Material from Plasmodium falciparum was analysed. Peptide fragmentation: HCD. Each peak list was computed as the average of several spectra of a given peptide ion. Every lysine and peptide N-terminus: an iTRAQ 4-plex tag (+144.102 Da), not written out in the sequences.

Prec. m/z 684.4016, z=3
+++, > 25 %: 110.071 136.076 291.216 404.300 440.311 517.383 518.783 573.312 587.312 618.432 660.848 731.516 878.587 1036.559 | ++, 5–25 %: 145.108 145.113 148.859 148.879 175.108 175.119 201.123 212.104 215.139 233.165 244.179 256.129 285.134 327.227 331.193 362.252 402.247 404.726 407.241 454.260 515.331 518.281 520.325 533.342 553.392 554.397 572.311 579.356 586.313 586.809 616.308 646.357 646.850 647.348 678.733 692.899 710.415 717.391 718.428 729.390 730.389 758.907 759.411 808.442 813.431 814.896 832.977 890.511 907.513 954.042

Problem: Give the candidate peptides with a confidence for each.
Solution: EKDFVEHFITILK
Posterior probability: 0.99

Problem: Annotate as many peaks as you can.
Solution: Imm-H 110.071 | cleaved tag 145.108 | internal-IT 215.139 | internal-HF 285.134 | y1 291.216 | b3 2+ 331.193 | y2 404.300 | b4 2+ 404.726 | b5 2+ 454.260 | y3 517.383 | b6 2+ 518.783 | b7 2+ 587.312 | y4 618.432 | b8 2+ 660.848 | parent-NH3 3+ 678.733 | b9 2+ 717.391 | y5 731.516 | b10-H2O 2+ 758.907 | b10-H2O 2+ isotope 759.411 | b4 808.442 | y6 878.587 | b5 907.513 | b6 1036.559

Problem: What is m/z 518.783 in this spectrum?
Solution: Peak m/z 518.783 -> b6 2+: the first 6 residues (EKDFVE), charge 2+.

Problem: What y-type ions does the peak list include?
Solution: y1, y2, y3, y4, y5 and y6.

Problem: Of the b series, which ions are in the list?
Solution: b3, b4, b5, b6, b7, b8 and b9.